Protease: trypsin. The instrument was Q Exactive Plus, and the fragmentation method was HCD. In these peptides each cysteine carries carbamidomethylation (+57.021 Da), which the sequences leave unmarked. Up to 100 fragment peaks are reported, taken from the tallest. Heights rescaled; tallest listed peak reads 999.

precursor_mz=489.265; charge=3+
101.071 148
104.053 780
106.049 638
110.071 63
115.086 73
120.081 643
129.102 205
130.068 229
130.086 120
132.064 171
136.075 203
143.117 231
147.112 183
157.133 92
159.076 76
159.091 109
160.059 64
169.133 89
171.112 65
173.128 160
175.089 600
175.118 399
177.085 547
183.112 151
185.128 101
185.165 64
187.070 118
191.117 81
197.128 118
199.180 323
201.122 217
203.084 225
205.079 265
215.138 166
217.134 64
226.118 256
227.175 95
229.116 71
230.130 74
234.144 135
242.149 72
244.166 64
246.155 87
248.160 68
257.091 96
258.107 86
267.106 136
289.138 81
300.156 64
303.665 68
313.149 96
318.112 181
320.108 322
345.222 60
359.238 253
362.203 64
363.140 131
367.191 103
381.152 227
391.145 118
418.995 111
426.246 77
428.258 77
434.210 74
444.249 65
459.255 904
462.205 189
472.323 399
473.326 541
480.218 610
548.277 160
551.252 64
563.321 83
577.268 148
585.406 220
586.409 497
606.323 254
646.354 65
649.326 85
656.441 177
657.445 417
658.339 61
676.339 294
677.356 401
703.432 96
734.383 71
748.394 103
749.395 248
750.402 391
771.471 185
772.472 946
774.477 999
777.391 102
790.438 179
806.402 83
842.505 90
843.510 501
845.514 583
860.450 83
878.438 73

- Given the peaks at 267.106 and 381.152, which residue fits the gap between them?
  Observed difference: 114.046. Matching residue: asparagine (N). Residue mass: 114.043.

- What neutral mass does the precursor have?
  In daltons, 1464.773, from (m/z − 1.00728) × 3.

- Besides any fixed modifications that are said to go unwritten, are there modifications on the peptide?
  None.

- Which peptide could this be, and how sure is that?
  EHNVPVLAFPQSK 0.99

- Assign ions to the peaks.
  147.112 is y1; 234.144 is y2; 362.203 is y3; 459.255 is y4; 230.130 is y4^2; 606.323 is y5; 303.665 is y5^2; 677.356 is y6; 790.438 is y7; 267.106 is b2; 381.152 is b3; 480.218 is b4; 577.268 is b5; 289.138 is b5^2; 676.339 is b6; 860.450 is b8; 129.102 is y1-H2O; 130.086 is y1-NH3; 363.140 is b3-H2O; 462.205 is b4-H2O; 658.339 is b6-H2O; 313.149 is int(PQS); 101.071 is imm. Q; 110.071 is imm. H; 120.081 is imm. F

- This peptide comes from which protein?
  phosphoribosylglycinamide formyltransferase 1 (Mp_5g18320, A0AAF6BJP6), residues 177 to 189; the same sequence is also encoded elsewhere (other genes: 1).